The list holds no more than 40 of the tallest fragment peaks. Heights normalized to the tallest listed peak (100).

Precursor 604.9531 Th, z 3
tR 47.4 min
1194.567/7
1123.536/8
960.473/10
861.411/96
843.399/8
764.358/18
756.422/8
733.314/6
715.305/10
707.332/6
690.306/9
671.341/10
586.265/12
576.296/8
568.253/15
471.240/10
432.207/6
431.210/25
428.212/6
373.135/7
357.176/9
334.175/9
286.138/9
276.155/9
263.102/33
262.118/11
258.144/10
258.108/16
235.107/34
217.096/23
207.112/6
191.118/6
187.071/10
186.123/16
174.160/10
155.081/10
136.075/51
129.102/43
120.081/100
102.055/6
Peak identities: Imm-F at 120.081, y8 at 861.411, Imm-Y at 136.075, y1-H2O at 129.102, a2 at 235.107, b2 at 263.102, y8(2+) at 431.210, y7 at 764.358, int AGE at 258.108, int GK at 186.123, int PGMGKD at 586.265, int PGMGK at 471.240, y9 at 960.473, int DA at 187.071, int PG at 155.081, y2-H2O at 258.144, y2 at 276.155, int GEV at 286.138, b7 at 690.306, int VAY at 334.175, int AGEV at 357.176, y10 at 1123.536, y8-H2O at 843.399, y5 at 576.296, int DAGE at 373.135, y11 at 1194.567, y6 at 707.332, Imm-E at 102.055
Candidate peptides:
  FDAGEVAYVPGMGKDEK [99%]
Modifications: none
Elemental formula: C80H121N19O27S
Calculated monoisotopic mass: 1811.8400 Da
Error: -1.4 ppm
Bonds covered: 9 of 16
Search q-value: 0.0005
Source protein: Alpha-glucosidase (R4WDP5)
Residues: 390-406
Residues the ladder does not order: F1-D2, A3-V6, G13-D15, E16-K17

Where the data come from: Protein cleavage by trypsin. Acquisition instrument: Q Exactive.